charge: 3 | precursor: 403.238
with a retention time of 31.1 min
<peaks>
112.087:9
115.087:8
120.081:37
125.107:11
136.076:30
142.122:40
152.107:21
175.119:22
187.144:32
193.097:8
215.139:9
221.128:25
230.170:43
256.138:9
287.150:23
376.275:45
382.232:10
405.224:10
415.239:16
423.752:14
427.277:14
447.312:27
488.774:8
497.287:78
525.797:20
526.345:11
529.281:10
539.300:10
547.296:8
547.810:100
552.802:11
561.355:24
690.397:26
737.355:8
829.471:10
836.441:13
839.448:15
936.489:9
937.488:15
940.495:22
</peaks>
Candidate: LTFRENAK[TMT6plex] [0.99]
Modified residues: a TMT 6/10/11-plex tag on K8; Calculated monoisotopic mass: 1206.6924 Da; Matched intensity: 58%; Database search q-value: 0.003; Neutral mass: 1206.692 Da
Ions assigned: 112.087 is imm. R-NH3 | 120.081 is imm. F | 187.144 is a(2) | 215.139 is b(2) | 230.170 is whole tag | 376.275 is y(1) | 405.224 is TFR internal | 415.239 is y(5)-NH3(2+) | 423.752 is y(5)(2+) | 447.312 is y(2) | 488.774 is y(6)-NH3(2+) | 497.287 is y(6)(2+) | 539.300 is y(7)-NH3(2+) | 547.810 is y(7)(2+) | 561.355 is y(3) | 690.397 is y(4) | 829.471 is y(5)-NH3

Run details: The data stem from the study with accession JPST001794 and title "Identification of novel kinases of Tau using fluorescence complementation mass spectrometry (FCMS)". This one is from Homo sapiens. The study looks for new protein kinases that phosphorylate Tau, using fluorescence complementation mass spectrometry (FCMS) with Tau and kinase fluorescent fragment libraries. Candidate kinases were then tested by in vitro phosphorylation of Tau, with LC-MS/MS used to map the phosphosites. Experimental condition: treatment: in vitro phosphorylation by ZAP70. Proteins were proteolysed with trypsin.